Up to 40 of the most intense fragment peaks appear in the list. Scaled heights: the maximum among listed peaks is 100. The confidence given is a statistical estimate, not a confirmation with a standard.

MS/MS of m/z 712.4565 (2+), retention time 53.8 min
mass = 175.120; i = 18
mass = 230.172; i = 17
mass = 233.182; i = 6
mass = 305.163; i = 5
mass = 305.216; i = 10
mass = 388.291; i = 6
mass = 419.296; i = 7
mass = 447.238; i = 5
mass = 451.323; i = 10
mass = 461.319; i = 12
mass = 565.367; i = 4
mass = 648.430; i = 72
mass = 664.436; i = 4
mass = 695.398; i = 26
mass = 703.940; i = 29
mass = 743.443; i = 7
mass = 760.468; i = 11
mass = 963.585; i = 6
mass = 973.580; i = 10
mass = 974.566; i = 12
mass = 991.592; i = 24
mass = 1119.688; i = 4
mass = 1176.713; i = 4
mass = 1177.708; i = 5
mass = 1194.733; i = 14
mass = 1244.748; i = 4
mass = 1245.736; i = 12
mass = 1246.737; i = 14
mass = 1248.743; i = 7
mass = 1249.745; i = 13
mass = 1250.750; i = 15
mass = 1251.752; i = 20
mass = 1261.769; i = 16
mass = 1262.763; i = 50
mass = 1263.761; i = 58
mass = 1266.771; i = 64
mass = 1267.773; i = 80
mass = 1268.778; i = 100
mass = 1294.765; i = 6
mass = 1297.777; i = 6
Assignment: (tmtpro)-RGLEVNK(tmtpro)
ID confidence: 0.90
Modified residues: a TMTpro tag on the N-terminus and a TMTpro tag on K7; Molecular formula: C50[13C]14H112N14[15N]4O17; Calculated monoisotopic mass: 1422.8804 Da; Share of listed intensity explained: 13%; Bonds covered: 4 of 6; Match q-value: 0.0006; Protein: Coronin-1A (Coro1a, O89053); Location: 325-331; Order not fixed by the main ion series: G2-E4
Interpreted peaks:
mass = 175.120; i = 18; annotation = none
mass = 230.172; i = 17; annotation = none
mass = 233.182; i = 6; annotation = none
mass = 305.163; i = 5; annotation = none
mass = 305.216; i = 10; annotation = tag ion
mass = 388.291; i = 6; annotation = none
mass = 419.296; i = 7; annotation = none
mass = 447.238; i = 5; annotation = none
mass = 451.323; i = 10; annotation = y1
mass = 461.319; i = 12; annotation = b1
mass = 565.367; i = 4; annotation = y2
mass = 648.430; i = 72; annotation = none
mass = 664.436; i = 4; annotation = y3
mass = 695.398; i = 26; annotation = none
mass = 703.940; i = 29; annotation = parent-17^2+
mass = 743.443; i = 7; annotation = b4-17
mass = 760.468; i = 11; annotation = b4
mass = 963.585; i = 6; annotation = y6
mass = 973.580; i = 10; annotation = b6
mass = 974.566; i = 12; annotation = none
mass = 991.592; i = 24; annotation = none
mass = 1119.688; i = 4; annotation = none
mass = 1176.713; i = 4; annotation = none
mass = 1177.708; i = 5; annotation = none
mass = 1194.733; i = 14; annotation = none
mass = 1244.748; i = 4; annotation = none
mass = 1245.736; i = 12; annotation = none
mass = 1246.737; i = 14; annotation = none
mass = 1248.743; i = 7; annotation = none
mass = 1249.745; i = 13; annotation = none
mass = 1250.750; i = 15; annotation = none
mass = 1251.752; i = 20; annotation = none
mass = 1261.769; i = 16; annotation = none
mass = 1262.763; i = 50; annotation = none
mass = 1263.761; i = 58; annotation = none
mass = 1266.771; i = 64; annotation = none
mass = 1267.773; i = 80; annotation = none
mass = 1268.778; i = 100; annotation = none
mass = 1294.765; i = 6; annotation = none
mass = 1297.777; i = 6; annotation = none

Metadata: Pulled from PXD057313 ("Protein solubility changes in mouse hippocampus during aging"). The origin of the sample is Mus musculus. Sample details: run type: fraction series; material: hippocampus; fraction: 1. Enzymatic digestion was performed using trypsin. Fragmentation: HCD; instrument: Orbitrap Exploris 480.